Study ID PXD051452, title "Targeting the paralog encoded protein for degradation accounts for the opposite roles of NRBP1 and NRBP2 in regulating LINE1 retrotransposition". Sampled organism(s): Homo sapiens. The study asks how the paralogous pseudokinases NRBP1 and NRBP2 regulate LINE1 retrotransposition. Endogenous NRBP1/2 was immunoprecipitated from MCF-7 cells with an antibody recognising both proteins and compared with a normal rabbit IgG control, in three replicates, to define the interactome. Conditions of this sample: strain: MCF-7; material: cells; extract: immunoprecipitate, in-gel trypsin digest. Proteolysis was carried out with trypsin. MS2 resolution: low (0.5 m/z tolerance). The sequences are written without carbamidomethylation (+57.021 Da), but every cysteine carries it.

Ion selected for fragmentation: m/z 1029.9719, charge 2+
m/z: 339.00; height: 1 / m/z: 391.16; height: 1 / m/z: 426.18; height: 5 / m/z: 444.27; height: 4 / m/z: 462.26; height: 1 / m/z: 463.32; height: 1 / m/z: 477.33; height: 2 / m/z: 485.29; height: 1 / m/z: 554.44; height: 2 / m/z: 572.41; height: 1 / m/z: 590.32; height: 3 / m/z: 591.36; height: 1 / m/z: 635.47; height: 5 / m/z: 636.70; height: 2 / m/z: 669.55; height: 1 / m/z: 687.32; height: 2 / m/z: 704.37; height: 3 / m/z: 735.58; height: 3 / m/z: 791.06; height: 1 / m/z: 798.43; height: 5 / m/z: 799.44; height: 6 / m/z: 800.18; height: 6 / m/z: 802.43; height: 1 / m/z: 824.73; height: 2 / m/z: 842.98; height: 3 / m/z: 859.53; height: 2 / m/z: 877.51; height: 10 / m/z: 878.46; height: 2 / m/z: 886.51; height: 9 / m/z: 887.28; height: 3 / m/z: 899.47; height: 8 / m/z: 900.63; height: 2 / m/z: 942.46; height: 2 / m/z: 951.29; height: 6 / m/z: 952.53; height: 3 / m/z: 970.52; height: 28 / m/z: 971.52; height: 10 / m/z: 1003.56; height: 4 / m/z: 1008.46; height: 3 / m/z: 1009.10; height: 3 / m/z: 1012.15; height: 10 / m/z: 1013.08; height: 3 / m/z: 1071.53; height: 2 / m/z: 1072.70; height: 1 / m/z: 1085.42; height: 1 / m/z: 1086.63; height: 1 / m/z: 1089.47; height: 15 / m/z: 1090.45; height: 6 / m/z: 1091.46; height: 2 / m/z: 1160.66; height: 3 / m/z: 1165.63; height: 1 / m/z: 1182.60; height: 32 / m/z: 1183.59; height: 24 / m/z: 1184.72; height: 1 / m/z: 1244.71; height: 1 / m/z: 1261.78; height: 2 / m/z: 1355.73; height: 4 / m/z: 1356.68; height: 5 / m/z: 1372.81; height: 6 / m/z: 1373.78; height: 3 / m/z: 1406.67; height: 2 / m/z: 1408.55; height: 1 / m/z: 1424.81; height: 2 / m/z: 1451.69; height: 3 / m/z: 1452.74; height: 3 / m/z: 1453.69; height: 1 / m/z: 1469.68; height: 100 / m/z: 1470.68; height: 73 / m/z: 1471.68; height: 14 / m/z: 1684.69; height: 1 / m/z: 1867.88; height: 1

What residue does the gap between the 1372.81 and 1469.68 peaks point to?
The separation is 96.87, consistent with proline (P) at residue mass 97.05.

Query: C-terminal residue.
Arginine, i.e. R.

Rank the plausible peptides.
ASESSKPW(+3.99)PDATYGTGSASR (probable)

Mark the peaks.
1469.68 (y14), 1470.68 (y14 isotope), 1182.60 (y12), 970.52 (y10), 1183.59 (y12 isotope), 1089.47 (b10), 971.52 (y10 isotope), 877.51 (b8), 886.51 (y17++), 899.47 (y9), 1090.45 (b10 isotope), 799.44 (y15++), 1372.81 (y13), 635.47 (y7), 798.43 (y8), 1355.73 (y13-NH3), 444.27 (b5-H2O), 590.32 (b6), 1373.78 (y13 isotope), 1452.74 (y14-NH3), 735.58 (y14++), 1451.69 (y14-H2O), 1160.66 (b11), 842.98 (y16++), 687.32 (b7), 900.63 (y9 isotope), 859.53 (b8-H2O), 1424.81 (b13), 1071.53 (b10-H2O), 1406.67 (b13-H2O), 878.46 (b8 isotope), 477.33 (y5), 1867.88 (b19-NH3), 462.26 (b5), 1072.70 (b10-H2O isotope), 591.36 (b6 isotope)

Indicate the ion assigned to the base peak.
That peak, m/z 1469.68, is y14: the last 14 residues (PWPDATYGTGSASR), charge 1+.

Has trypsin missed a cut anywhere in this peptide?
Missed sites: 0.

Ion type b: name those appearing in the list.
b5, b6, b7, b8, b10, b11 and b13.